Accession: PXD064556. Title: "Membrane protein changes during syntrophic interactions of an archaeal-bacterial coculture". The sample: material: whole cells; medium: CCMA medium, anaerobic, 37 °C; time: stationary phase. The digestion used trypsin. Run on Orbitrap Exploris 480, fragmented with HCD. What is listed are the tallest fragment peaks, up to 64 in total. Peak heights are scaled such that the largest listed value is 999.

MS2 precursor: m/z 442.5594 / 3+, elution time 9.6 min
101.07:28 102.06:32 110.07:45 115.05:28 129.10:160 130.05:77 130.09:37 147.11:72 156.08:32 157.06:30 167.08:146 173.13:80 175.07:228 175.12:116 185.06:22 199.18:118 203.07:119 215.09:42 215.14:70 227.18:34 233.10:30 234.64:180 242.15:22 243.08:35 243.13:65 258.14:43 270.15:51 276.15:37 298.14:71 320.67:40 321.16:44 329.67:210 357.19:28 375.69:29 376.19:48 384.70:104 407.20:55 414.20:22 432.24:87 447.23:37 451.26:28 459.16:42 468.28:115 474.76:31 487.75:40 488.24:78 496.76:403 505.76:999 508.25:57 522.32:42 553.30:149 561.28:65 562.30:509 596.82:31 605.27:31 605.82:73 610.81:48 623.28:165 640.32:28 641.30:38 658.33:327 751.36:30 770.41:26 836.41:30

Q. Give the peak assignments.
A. 175.12 y_1 +R | 468.28 y_3 +HR | 234.64 y_3++ | 320.67 y_5++ +GD | 384.70 y_6++ +Q | 505.76 y_8++ +EL | 562.30 y_9++ +I | 605.82 y_10++ +S | 203.07 b_2 +DS | 451.26 y_3-NH3 | 751.36 y_6-NH3 | 375.69 y_6-H2O++ | 376.19 y_6-NH3++ | 432.24 y_7-H2O++ | 496.76 y_8-H2O++ | 553.30 y_9-H2O++ | 596.82 y_10-H2O++ | 185.06 b_2-H2O | 298.14 b_3-H2O | 175.07 a_2 | 215.14 internal-IE-CO | 242.15 internal-LQ | 243.13 internal-IE | 101.07 imm Q | 102.06 imm E | 110.07 imm H

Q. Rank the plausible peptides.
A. DSIELQGDHRR (99%)

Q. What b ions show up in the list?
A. b2.